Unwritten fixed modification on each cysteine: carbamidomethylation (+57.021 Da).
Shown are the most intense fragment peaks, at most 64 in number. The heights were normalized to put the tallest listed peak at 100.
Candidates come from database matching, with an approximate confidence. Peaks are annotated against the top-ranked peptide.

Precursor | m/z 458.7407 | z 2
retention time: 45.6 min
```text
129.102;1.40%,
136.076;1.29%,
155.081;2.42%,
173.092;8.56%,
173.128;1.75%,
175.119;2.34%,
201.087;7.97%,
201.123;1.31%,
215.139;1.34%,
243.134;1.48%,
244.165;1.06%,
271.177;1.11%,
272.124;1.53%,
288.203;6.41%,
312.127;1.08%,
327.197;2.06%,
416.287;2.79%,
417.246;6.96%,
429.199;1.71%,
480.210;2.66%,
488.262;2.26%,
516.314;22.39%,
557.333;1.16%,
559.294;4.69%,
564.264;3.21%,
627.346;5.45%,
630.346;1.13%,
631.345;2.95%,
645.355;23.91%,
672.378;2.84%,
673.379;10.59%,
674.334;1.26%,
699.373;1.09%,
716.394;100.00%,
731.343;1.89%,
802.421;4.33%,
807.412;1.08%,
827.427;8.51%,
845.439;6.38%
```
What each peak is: 175.119 is y(1)+, 288.203 is y(2)+, 417.246 is y(3)+, 516.314 is y(4)+, 645.355 is y(5)+, 716.394 is y(6)+, 845.439 is y(7)+, 201.087 is b(2)+, 272.124 is b(3)+, 271.177 is y(2)-NH3+, 627.346 is y(5)-H2O+, 699.373 is y(6)-NH3+, 827.427 is y(7)-H2O+, 173.092 is a(2)+, 215.139 is internal EL-CO, 243.134 is internal EL, 429.199 is internal EAQ(deam)V
First choice: AEAQ(deam)VELR
Certainty: 99%
Precursor mass error: +0.7 ppm | Explained intensity: 79% | Cleavages seen: 7 of 7 | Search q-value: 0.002 | Protein's organism: Homo sapiens | Precursor neutral mass: 915.467 Da | Order not fixed by the main ion series: none

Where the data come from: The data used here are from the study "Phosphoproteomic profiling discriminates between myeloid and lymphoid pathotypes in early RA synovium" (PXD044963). Source species: Homo sapiens. Recorded for this sample: material: synovial tissue biopsy; clinical group: rheumatoid arthritis, myeloid pathotype; treatment: none (treatment-naive); extract: total proteome. Proteolytic enzyme: trypsin. Acquisition was done on Q Exactive.